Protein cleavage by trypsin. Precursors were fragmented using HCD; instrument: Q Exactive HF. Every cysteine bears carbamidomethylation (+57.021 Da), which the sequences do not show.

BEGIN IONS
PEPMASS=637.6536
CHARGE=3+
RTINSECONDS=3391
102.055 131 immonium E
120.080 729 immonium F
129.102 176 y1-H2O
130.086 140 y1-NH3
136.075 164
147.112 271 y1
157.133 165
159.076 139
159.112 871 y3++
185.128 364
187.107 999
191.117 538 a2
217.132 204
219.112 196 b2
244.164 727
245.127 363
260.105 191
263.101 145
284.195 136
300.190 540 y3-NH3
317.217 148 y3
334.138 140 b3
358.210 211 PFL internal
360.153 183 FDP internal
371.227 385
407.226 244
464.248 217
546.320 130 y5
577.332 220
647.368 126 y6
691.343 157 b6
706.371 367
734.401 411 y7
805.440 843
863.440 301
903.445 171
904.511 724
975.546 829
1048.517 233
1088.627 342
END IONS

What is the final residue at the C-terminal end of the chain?
Lysine, written K.

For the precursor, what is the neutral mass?
1909.939 Da; that is (m/z − 1.00728) times 3.

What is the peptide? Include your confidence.
  AFDPFLATGQESTTQGLK | firm

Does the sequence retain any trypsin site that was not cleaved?
None.

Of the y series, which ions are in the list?
y1, y3, y5, y6 and y7.